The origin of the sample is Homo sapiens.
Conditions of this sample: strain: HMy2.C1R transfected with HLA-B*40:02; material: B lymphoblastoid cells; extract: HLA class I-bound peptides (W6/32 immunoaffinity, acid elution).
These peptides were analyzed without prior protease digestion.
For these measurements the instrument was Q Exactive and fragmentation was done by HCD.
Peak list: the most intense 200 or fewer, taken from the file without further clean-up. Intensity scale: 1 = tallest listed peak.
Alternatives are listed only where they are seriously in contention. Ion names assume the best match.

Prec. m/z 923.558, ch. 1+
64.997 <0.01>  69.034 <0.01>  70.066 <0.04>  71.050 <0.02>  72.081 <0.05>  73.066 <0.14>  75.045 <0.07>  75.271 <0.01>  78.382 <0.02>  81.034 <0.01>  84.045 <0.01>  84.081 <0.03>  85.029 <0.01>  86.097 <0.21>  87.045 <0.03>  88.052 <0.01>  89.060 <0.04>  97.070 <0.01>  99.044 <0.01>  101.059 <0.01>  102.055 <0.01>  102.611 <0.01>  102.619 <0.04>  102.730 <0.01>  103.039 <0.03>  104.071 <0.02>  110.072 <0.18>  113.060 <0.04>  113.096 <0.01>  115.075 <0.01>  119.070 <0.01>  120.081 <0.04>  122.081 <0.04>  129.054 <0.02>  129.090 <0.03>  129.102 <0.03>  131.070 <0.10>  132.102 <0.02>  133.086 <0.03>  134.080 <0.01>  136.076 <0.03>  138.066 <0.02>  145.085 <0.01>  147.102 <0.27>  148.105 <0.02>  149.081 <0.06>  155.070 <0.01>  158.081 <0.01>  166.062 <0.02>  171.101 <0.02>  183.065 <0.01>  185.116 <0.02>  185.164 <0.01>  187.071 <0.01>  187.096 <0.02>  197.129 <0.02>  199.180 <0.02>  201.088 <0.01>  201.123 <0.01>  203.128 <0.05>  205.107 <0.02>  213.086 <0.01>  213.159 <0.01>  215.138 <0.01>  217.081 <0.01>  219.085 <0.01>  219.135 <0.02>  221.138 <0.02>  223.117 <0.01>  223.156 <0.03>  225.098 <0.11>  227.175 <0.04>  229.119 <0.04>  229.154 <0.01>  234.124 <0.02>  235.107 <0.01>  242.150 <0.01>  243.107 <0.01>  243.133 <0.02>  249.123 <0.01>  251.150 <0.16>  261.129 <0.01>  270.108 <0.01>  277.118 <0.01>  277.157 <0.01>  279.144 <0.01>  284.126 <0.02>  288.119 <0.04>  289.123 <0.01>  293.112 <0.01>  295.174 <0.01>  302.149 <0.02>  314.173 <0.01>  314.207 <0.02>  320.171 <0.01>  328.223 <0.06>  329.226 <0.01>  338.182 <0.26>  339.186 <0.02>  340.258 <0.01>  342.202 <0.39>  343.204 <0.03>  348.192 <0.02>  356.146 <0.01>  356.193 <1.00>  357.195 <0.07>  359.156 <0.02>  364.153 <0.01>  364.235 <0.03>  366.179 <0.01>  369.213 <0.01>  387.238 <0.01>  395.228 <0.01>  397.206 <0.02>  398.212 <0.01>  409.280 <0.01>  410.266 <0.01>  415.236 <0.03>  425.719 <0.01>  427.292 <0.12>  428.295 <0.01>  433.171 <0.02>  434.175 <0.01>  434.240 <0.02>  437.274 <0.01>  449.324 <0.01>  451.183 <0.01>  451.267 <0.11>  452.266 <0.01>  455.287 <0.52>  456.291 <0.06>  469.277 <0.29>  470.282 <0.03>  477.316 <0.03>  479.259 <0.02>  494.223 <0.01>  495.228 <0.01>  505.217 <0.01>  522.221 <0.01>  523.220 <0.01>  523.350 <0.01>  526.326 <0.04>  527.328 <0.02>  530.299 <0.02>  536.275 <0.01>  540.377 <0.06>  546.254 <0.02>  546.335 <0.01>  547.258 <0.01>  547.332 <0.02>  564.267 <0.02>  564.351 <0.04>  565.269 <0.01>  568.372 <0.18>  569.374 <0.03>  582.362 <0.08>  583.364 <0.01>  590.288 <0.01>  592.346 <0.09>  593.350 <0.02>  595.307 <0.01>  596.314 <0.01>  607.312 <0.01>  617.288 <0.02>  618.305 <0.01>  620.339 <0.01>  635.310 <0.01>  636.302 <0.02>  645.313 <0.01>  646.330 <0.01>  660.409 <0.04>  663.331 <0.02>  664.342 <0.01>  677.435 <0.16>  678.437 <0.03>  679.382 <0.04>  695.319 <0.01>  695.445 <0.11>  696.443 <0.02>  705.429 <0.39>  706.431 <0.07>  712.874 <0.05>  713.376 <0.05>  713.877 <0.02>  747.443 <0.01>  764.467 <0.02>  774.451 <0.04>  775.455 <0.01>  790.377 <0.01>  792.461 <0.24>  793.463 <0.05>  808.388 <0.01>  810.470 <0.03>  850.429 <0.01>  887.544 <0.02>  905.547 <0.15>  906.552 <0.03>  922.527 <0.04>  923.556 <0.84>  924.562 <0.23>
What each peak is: 132.102 [y1], 219.135 [y2], 356.193 [y3], 469.277 [y4], 582.362 [y5], 695.445 [y6], 810.470 [y7], 229.119 [b2], 342.202 [b3], 455.287 [b4], 568.372 [b5], 705.429 [b6], 792.461 [b7], 338.182 [y3-H2O], 451.267 [y4-H2O], 564.351 [y5-H2O], 677.435 [y6-H2O], 437.274 [b4-H2O], 774.451 [b7-H2O], 201.123 [a2], 314.207 [a3], 427.292 [a4], 540.377 [a5], 764.467 [a7], 905.547 [parent-H2O], 923.556 [parent], 199.180 [int(II-CO)], 223.156 [int(IH-CO)], 225.098 [int(HS)], 227.175 [int(II)], 251.150 [int(IH)], 340.258 [int(III)], 364.235 [int(IIH)], 477.316 [int(IIIH)], 86.097 [immonium L/I], 110.072 [immonium H], 339.186 [y3-H2O+i], 343.204 [b3+i], 357.195 [y3+i], 428.295 [a4+i], 452.266 [y4-H2O+i], 456.291 [b4+i], 470.282 [y4+i], 569.374 [b5+i], 583.364 [y5+i], 678.437 [y6-H2O+i], 696.443 [y6+i], 706.431 [b6+i], 775.455 [b7-H2O+i], 793.463 [b7+i], 906.552 [parent-H2O+i], 924.562 [parent+i]
Proposed peptide: LDIIIHSL [very high]
Mods: none; Theoretical neutral mass: 922.5488 Da; Explained intensity: 68%; Bond coverage: 7 of 7; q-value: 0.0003; Source protein: X-ray repair cross-complementing protein 5 (XRCC5, P13010); Location: 147-154; Observed mass: 922.551 Da